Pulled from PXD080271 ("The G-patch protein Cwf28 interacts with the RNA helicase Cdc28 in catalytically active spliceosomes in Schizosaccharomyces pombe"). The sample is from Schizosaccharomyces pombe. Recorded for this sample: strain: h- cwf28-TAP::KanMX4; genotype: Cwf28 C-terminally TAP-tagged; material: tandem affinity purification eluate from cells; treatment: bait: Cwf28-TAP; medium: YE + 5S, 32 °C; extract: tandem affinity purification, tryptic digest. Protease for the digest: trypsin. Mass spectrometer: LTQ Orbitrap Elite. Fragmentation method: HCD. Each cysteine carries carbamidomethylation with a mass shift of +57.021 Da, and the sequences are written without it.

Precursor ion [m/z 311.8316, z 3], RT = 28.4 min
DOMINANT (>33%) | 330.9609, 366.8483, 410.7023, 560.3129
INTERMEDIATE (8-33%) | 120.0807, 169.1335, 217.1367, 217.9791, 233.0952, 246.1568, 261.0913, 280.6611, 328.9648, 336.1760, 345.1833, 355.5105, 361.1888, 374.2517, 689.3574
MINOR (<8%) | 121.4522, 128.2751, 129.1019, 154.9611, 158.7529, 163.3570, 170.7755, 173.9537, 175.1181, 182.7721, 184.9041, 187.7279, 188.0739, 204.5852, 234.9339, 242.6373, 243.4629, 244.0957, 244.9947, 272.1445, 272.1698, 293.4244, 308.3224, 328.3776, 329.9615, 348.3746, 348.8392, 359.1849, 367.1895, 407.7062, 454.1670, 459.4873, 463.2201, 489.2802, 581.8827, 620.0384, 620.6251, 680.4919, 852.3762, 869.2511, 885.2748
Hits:
#1 IMEADKAR (very high)
Modifications: none
Monoisotopic mass: 932.4750 Da
Precursor error: -2.1 ppm
From protein: Pre-mRNA-splicing factor ATP-dependent RNA helicase-like protein cdc28 (cdc28, Q10752)
Residues: 880-887
Observed mass: 932.473 Da
Stretches of unproven order: none
Explained peaks: 410.7023 -> y7++, 560.3129 -> y5, 336.1760 -> y6-H2O++, 689.3574 -> y6, 217.1367 -> a2, 374.2517 -> y3, 280.6611 -> y5++, 345.1833 -> y6++, 246.1568 -> y2, 175.1181 -> y1, 489.2802 -> y4, 272.1445 -> y5-NH3++